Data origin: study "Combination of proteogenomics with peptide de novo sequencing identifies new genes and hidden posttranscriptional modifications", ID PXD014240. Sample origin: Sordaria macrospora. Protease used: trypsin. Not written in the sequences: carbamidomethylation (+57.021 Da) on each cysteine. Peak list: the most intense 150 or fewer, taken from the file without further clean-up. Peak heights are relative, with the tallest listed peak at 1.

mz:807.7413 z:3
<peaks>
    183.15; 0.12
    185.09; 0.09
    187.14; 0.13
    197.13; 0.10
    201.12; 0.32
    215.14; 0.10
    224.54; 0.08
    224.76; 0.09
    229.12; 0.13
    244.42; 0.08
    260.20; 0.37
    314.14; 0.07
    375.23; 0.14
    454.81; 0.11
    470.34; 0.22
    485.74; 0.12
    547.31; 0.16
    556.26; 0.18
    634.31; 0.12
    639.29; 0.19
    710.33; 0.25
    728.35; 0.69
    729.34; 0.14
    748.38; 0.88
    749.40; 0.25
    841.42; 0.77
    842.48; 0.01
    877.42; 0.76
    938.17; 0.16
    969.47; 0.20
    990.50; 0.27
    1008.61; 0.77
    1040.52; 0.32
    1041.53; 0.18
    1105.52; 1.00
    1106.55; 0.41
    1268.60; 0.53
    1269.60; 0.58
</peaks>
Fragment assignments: 185.09 = b2 | 201.12 = internal DL-CO | 229.12 = internal DL | 260.20 = y2 | 314.14 = b3 | 375.23 = y3 | 547.31 = y5 | 556.26 = b5 | 639.29 = b6-H2O | 710.33 = b7-H2O | 728.35 = b7 | 729.34 = b7 isotope | 748.38 = y7 | 841.42 = b8 | 877.42 = y8 | 969.47 = b10 | 990.50 = y9 | 1040.52 = b11 | 1041.53 = b11 isotope | 1105.52 = y10 | 1268.60 = y11 | 1269.60 = y11 isotope
Best match: PSELETAIAGALYDLESNTADLK
P(correct): 0.99
Mods: none | Calculated monoisotopic mass: 2420.1959 Da | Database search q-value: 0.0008 | Protein: 40S ribosomal protein S7 (SMACR_06672, A0A8S8ZP33) | Position in protein: 19-41 | Organism: Sordaria macrospora | Residues whose order the peaks leave open: P1-S2, L4-E5, T6-A7, A9-G10, S17-N18, T19-A20, L22-K23